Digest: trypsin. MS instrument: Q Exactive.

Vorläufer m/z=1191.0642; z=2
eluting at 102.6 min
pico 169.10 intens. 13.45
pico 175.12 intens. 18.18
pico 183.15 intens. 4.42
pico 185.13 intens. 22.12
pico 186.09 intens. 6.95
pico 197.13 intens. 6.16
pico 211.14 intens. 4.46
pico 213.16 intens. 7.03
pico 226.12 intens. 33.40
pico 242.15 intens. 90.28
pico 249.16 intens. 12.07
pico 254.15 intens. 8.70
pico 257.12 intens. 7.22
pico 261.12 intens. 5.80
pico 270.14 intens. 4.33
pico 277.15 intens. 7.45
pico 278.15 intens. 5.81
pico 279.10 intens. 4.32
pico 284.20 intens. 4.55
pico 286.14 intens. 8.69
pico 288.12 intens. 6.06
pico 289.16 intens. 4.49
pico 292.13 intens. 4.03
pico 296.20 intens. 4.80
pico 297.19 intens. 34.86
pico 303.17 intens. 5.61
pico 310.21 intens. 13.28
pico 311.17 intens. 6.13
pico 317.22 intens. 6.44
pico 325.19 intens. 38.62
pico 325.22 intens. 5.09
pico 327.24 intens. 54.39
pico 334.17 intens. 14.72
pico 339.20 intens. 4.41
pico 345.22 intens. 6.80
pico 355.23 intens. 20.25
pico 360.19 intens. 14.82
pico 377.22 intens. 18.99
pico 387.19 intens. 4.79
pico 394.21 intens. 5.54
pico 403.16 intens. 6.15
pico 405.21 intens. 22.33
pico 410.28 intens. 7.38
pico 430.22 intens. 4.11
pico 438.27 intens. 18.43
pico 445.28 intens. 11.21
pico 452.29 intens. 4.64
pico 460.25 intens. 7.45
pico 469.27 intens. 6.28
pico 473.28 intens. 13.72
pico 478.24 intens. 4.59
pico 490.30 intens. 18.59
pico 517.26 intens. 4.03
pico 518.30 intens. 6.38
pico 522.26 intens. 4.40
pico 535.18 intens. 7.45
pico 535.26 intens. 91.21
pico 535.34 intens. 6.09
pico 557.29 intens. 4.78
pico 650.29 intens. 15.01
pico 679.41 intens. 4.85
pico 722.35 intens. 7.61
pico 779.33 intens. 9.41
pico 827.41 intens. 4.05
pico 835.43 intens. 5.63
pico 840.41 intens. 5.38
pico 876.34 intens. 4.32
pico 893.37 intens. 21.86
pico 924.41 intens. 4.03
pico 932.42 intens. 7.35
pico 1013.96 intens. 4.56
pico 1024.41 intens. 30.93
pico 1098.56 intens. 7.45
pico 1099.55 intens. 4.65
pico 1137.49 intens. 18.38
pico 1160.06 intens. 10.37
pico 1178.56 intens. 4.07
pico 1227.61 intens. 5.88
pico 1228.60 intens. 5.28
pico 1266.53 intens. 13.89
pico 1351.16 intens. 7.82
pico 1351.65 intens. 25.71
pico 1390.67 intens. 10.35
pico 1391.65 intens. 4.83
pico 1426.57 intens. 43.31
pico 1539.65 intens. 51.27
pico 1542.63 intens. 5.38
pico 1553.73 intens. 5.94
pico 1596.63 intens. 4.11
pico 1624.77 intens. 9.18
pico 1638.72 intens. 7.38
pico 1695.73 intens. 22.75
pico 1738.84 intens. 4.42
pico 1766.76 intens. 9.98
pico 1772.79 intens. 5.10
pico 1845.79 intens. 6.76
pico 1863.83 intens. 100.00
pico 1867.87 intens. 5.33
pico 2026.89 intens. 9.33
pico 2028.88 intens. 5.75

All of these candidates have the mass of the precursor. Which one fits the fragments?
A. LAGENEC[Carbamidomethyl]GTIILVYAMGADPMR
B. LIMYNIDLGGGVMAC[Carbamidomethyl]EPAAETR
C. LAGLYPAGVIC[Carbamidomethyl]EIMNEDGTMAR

Answer: C (LAGLYPAGVIC[Carbamidomethyl]EIMNEDGTMAR). Matched ions (b and y): 3 for A, 2 for B and 22 for C.

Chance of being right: 0.99
Marked peaks:
| m/z | ion |
|---|---|
| 169.10 | int. PA |
| 175.12 | y1 |
| 185.13 | b2 |
| 213.16 | int. VI |
| 226.12 | int. PAG |
| 242.15 | b3 |
| 249.16 | int. LY-CO |
| 261.12 | int. YP |
| 277.15 | int. LY |
| 325.19 | int. PAGV |
| 327.24 | a4 |
| 334.17 | int. GLY |
| 355.23 | b4 |
| 403.16 | int. IC[Carbamidomethyl]E |
| 405.21 | int. AGLY |
| 438.27 | int. PAGVI |
| 478.24 | y4 |
| 517.26 | y5-H2O |
| 518.30 | b5 |
| 535.26 | y5 |
| 650.29 | y6 |
| 779.33 | y7 |
| 876.34 | y8-NH3 |
| 893.37 | y8 |
| 932.42 | y17^2 |
| 1013.96 | y18^2 |
| 1024.41 | y9 |
| 1137.49 | y10 |
| 1266.53 | y11 |
| 1426.57 | y12 |
| 1539.65 | y13 |
| 1638.72 | y14 |
| 1695.73 | y15 |
| 1766.76 | y16 |
| 1845.79 | y17-H2O |
| 1863.83 | y17 |
| 2026.89 | y18 |